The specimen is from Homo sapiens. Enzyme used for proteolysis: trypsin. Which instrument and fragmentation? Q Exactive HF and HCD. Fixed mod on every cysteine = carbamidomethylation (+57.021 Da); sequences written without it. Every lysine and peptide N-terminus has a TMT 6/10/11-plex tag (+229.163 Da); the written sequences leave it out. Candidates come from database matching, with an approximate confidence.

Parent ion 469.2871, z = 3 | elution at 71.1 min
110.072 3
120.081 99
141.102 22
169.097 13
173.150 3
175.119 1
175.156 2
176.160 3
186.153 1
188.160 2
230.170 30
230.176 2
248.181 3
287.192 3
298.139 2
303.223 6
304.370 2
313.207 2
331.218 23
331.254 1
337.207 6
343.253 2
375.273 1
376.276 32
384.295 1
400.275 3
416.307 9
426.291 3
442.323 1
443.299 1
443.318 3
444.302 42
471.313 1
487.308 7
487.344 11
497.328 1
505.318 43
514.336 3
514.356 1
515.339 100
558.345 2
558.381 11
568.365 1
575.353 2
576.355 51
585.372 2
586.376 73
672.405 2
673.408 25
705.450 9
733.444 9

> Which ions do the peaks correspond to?
mz,ion
376.276,y1 +K
505.318,y2 +E
576.355,y3 +A
673.408,y4 +P
337.207,y4^2
331.218,b1 +T
444.302,b2 +L
515.339,b3 +A
586.376,b4 +A
733.444,b5 +F
487.308,y2-H2O
558.345,y3-H2O
426.291,b2-H2O
497.328,b3-H2O
568.365,b4-H2O
303.223,a1
416.307,a2
487.344,a3
558.381,a4
705.450,a5
141.102,int(PA-CO)
169.097,int(PA)
298.139,int(PAE)
120.081,Imm-F
230.170,whole tag

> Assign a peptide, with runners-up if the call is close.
{"TLAAFPAEK": 0.99}